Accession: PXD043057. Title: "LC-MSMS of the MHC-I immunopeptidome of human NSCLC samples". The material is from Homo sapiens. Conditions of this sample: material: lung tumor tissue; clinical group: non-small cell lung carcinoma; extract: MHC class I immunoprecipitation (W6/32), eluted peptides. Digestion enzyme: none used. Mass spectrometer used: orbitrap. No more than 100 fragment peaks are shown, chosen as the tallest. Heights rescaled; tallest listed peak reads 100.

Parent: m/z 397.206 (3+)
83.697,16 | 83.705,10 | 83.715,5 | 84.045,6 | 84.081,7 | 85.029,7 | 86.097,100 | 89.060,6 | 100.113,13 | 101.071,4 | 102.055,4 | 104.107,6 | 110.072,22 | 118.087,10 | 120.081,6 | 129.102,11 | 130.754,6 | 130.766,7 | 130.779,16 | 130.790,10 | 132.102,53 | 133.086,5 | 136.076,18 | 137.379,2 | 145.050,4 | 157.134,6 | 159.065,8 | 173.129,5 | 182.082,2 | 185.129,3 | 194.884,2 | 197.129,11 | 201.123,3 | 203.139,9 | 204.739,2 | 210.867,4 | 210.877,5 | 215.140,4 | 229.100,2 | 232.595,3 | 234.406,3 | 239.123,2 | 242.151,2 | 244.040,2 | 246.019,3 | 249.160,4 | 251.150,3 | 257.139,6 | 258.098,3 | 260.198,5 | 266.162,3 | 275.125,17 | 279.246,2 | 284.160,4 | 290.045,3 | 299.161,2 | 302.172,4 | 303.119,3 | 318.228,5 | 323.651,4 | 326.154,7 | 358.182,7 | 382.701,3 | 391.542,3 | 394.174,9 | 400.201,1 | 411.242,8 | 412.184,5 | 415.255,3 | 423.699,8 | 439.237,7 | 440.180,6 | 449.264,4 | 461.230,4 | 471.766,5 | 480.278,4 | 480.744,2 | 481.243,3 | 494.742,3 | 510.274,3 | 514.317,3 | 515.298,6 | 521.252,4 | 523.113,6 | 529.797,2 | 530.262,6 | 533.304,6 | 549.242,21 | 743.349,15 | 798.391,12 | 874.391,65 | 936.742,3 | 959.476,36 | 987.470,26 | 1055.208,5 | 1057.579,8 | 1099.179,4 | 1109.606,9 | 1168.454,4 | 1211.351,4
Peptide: HHHHPPMIAL - near certain
Chemical formula: C54H80N18O11S | Intensity explained: 49% | Backbone bonds with an ion: 8 of 9 | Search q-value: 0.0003 | Source protein: Transcriptional repressor protein YY1 (YY1, P25490) | Protein's organism: Homo sapiens | Measured neutral mass: 1188.596 Da | Residues the ladder does not order: none
Peak labels: 132.102 is y1, 203.139 is y2, 275.125 is b2, 412.184 is b3, 549.242 is b4, 323.651 is b5(2+), 743.349 is b6, 874.391 is b7, 987.470 is b8, 185.129 is y2-H2O, 394.174 is b3-H2O, 521.252 is a4, 959.476 is a8, 229.100 is int PM, 326.154 is int PPM, 439.237 is int PPMI, 510.274 is int PPMIA, 86.097 is imm. L/I, 110.072 is imm. H